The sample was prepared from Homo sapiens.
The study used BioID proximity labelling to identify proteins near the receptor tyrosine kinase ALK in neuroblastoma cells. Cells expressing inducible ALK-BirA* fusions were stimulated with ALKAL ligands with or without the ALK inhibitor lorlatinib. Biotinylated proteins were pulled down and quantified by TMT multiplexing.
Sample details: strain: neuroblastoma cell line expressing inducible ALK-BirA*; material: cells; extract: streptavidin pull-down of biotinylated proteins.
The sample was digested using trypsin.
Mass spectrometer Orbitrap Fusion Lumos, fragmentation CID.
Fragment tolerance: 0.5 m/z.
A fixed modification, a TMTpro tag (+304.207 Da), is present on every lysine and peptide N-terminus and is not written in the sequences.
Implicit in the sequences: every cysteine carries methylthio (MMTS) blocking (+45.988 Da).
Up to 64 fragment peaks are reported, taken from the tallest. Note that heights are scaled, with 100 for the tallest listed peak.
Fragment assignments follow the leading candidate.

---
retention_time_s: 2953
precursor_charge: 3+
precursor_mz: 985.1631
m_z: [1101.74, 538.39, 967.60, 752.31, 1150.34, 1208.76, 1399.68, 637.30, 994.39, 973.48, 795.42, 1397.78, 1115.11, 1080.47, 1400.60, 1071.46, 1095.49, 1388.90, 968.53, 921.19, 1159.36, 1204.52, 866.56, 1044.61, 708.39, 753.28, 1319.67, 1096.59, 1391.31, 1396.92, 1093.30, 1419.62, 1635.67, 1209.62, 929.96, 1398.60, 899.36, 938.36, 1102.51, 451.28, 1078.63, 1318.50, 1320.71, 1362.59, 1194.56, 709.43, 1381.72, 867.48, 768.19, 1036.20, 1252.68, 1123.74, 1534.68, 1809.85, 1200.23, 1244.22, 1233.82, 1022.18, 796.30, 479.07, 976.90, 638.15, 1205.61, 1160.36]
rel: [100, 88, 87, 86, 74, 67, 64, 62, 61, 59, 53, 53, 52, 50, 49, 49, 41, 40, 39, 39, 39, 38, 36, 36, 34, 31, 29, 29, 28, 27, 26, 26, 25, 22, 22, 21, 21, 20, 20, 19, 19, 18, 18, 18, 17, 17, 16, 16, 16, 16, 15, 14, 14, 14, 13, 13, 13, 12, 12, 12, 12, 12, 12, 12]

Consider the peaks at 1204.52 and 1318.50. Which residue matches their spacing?
Gap: 113.98 | Match: asparagine (N) | Residue mass: 114.04

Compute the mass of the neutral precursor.
The value is 2952.467 Da, the product of (m/z − 1.00728) and 3.

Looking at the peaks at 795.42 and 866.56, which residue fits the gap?
The residue mass of alanine (A) is 71.04, which matches the gap of 71.14.

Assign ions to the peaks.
[(451.28, "y1+"), (538.39, "y2+"), (637.30, "b4+ or y3+"), (708.39, "y4+"), (709.43, "y4+ isotope"), (752.31, "b5+"), (753.28, "b5+ isotope"), (768.19, "y12++"), (795.42, "y5+"), (796.30, "y5+ isotope"), (866.56, "y6+"), (867.48, "y6+ isotope"), (899.36, "b6+"), (929.96, "b15++"), (938.36, "b7-H2O+"), (967.60, "y7+"), (968.53, "y7+ isotope"), (994.39, "b16++"), (1044.61, "b17++"), (1078.63, "y8-NH3+"), (1080.47, "b18++"), (1095.49, "y8+"), (1096.59, "y8+ isotope"), (1101.74, "y18++"), (1123.74, "b19++"), (1159.36, "y19++ or b20++"), (1194.56, "y20++"), (1204.52, "b9+"), (1205.61, "b9+ isotope"), (1208.76, "b21++"), (1318.50, "b10+"), (1319.67, "y10+"), (1320.71, "y10+ isotope"), (1419.62, "b11+"), (1534.68, "y12+"), (1635.67, "y13+")]

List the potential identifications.
SSSADFGTFNTSQSHQTASAVSK
Assignment confidence: 99%
Lower-ranked matches: nothing close

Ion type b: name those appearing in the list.
b5, b6, b9, b10, b11, b15, b16, b17, b18, b19 and b21.

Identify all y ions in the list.
y1, y2, y4, y5, y6, y7, y8, y10, y12, y13, y18 and y20.

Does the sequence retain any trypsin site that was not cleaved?
None present.